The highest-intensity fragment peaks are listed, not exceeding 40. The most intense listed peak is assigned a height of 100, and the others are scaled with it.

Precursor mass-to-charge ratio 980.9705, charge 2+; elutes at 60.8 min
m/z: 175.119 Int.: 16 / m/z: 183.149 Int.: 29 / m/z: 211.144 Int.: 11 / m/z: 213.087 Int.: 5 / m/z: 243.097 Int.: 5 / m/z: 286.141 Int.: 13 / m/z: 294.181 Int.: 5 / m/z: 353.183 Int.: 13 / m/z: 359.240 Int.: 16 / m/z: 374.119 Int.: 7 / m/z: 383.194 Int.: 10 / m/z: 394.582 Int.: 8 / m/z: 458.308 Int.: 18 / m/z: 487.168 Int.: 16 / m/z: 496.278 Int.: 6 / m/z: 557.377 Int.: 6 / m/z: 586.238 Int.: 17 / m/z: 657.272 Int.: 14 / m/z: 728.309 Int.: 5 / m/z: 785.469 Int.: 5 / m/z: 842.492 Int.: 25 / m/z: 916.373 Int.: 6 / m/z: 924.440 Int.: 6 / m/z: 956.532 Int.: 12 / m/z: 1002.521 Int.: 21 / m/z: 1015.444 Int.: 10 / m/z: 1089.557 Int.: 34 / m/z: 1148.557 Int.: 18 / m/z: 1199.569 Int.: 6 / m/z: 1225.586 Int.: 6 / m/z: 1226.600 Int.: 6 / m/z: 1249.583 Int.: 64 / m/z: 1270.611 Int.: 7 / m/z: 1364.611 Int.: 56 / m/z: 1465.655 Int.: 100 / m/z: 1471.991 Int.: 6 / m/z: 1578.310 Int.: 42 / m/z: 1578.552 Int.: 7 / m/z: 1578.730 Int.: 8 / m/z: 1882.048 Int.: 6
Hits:
* LGDPITDC[Carbamidomethyl]SC[Carbamidomethyl]GPMVVALR | near certain
PTMs: carbamidomethylation on C8 and carbamidomethylation on C10
Mass error: +2.5 ppm
Explained intensity: 66%
Cleavages seen: 13 of 17
Order not shown by the fragments: L1-D3, P12-M13, A16-L17
Ions assigned: 175.119 [y1] | 183.149 [int. PI-CO] | 211.144 [int. PI] | 213.087 [int. DP] | 286.141 [b3] | 359.240 [y3] | 383.194 [b4] | 458.308 [y4] | 496.278 [b5] | 557.377 [y5] | 785.469 [y7] | 842.492 [y8] | 1002.521 [y9] | 1089.557 [y10] | 1249.583 [y11] | 1364.611 [y12] | 1465.655 [y13] | 1578.730 [y14]

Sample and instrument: The sample was obtained from Schistosoma mansoni. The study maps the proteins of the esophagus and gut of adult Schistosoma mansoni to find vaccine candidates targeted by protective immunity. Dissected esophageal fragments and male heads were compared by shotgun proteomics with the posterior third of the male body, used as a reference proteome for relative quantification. Recorded for this sample: material: esophageal fragment; time: adult, 45 days after mouse infection. Protease for the digest: trypsin.